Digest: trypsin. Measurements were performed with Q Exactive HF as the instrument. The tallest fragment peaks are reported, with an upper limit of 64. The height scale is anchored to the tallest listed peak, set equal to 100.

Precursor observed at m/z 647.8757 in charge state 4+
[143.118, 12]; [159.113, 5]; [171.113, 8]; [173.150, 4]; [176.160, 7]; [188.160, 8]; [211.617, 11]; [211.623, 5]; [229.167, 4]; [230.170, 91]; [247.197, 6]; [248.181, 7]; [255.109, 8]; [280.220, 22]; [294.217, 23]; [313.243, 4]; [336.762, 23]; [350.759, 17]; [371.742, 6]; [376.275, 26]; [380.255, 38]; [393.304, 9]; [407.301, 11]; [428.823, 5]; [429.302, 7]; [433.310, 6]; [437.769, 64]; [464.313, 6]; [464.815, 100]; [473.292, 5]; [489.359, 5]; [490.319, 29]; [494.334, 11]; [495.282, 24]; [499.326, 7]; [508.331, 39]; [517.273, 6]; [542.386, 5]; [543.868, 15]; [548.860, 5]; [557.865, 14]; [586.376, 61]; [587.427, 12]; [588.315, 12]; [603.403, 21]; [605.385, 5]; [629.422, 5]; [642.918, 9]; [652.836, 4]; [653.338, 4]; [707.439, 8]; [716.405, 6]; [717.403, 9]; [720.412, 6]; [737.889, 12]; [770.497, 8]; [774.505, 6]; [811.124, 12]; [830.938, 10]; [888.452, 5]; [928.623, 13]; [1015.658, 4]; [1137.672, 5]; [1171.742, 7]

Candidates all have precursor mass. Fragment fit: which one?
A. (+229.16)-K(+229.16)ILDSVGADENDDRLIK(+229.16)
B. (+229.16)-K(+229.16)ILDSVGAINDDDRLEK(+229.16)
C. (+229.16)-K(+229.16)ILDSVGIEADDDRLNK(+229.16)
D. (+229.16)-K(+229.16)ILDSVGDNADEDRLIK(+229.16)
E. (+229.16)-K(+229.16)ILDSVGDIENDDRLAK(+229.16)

(C)

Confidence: almost certain
Peak labels: int(GI-CO) = 143.118, int(GI) = 171.113, cleaved tag = 230.170, b(1)++ = 294.217, b(2)++ = 350.759, y(4)-NH3++ = 371.742, y(1) = 376.275, y(4)++ = 380.255, b(3)++ = 407.301, y(5)++ = 437.769, b(4)++ = 464.815, y(2)-NH3 = 473.292, y(2) = 490.319, y(6)++ = 495.282, b(5)-H2O++ = 499.326, b(5)++ = 508.331, b(6)-H2O++ = 548.860, b(6)++ = 557.865, b(7)++ = 586.376, b(1) = 587.427, y(8)++ = 588.315, y(3) = 603.403, b(8)++ = 642.918, y(9)++ = 652.836, y(9)++ iso1 = 653.338, b(9)++ = 707.439, y(11)++ = 737.889, y(13)++ = 830.938, y(14)++ = 888.452, b(4) = 928.623, b(5) = 1015.658, b(7) = 1171.742